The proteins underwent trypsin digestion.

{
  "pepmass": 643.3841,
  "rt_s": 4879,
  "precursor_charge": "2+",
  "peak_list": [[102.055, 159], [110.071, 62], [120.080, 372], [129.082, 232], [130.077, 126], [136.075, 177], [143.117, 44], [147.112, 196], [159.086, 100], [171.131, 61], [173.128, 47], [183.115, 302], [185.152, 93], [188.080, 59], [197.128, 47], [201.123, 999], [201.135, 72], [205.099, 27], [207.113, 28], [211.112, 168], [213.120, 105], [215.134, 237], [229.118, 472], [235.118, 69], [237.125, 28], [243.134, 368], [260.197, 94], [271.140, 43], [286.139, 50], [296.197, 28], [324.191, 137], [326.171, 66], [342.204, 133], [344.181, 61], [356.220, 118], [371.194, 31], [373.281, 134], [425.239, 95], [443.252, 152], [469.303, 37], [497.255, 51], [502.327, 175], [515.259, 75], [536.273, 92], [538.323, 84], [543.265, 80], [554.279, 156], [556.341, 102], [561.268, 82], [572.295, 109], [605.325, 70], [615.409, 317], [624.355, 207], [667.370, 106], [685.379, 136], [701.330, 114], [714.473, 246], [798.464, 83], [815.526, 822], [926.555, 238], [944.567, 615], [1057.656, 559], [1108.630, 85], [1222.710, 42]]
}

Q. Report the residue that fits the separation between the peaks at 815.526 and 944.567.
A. The two peaks differ by 129.041; this matches glutamate (E), residue mass 129.043.

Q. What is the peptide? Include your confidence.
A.
1. EVLETVLELIK [0.99]

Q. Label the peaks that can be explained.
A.
102.055,a1
147.112,y1
201.123,a2
229.118,b2
243.134,internal LE
260.197,y2
324.191,b3-H2O
326.171,internal LET-H2O
342.204,b3
344.181,internal LET
356.220,internal LEL
373.281,y3
443.252,internal VLET
469.303,internal LELI
502.327,y4
554.279,b5-H2O
572.295,b5
615.409,y5
714.473,y6
815.526,y7
926.555,y8-H2O
944.567,y8
1057.656,y9

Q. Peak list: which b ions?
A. b2, b3 and b5.

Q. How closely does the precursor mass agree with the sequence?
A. The calculated m/z comes out at 643.3843, for an error of -0.3 ppm.

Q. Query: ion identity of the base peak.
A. The signal at m/z 201.123 corresponds to a2, namely the first 2 residues (EV), charge 1+, minus CO.